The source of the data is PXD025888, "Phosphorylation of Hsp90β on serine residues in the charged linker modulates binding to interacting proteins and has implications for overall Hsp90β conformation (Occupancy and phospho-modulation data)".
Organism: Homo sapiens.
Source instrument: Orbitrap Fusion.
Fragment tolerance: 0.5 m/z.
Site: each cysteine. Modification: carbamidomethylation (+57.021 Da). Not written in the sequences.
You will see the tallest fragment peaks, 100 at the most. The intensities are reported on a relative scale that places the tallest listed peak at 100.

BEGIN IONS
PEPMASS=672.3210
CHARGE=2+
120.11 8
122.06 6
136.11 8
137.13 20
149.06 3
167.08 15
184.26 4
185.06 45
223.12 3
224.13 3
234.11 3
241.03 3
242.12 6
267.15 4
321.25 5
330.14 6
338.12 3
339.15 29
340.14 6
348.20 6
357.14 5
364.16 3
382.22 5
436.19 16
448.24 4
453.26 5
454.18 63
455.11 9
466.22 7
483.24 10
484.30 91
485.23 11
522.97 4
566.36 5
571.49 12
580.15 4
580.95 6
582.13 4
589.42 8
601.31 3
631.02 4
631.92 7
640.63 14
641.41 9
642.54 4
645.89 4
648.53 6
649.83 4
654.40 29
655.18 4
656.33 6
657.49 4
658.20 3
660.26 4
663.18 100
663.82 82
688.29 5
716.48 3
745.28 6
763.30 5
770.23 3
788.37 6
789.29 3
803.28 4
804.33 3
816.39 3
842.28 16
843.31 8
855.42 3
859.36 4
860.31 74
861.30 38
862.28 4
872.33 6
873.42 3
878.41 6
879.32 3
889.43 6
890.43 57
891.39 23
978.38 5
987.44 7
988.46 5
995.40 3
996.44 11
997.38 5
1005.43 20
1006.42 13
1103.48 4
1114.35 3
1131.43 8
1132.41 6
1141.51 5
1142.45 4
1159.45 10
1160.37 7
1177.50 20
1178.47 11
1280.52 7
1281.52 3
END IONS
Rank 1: R(+10.01)GDDSFGDK(+8.01)YR(+10.01) - 99%
Monoisotopic mass: 1342.6260 Da | Precursor mass error: +1.1 ppm | Backbone bonds with an ion: 9 of 10 | Protein match: Eukaryotic translation initiation factor 4B (EIF4B, P23588) | Residues: 215-225 | Organism: Homo sapiens | Order not fixed by the main ion series: S5-F6
Ions assigned: 185.06 [y1], 348.20 [y2], 484.30 [y3], 656.33 [y5], 890.43 [y7], 1005.43 [y8], 1177.50 [y10], 224.13 [b2], 339.15 [b3], 454.18 [b4], 688.29 [b6], 745.28 [b7], 860.31 [b8], 996.44 [b9], 1159.45 [b10], 167.08 [y1-H2O], 330.14 [y2-H2O], 466.22 [y3-H2O], 872.33 [y7-H2O], 987.44 [y8-H2O], 1103.48 [y9-NH3], 436.19 [b4-H2O], 842.28 [b8-H2O], 978.38 [b9-H2O], 1141.51 [b10-H2O], 660.26 [a6], 1131.43 [a10], 663.18 [precursor-H2O++], 120.11 [F immonium], 136.11 [Y immonium], 455.11 [b4 M+1], 485.23 [y3 M+1], 861.30 [b8 M+1], 891.39 [y7 M+1], 997.38 [b9 M+1], 1006.42 [y8 M+1], 1160.37 [b10 M+1], 1178.47 [y10 M+1]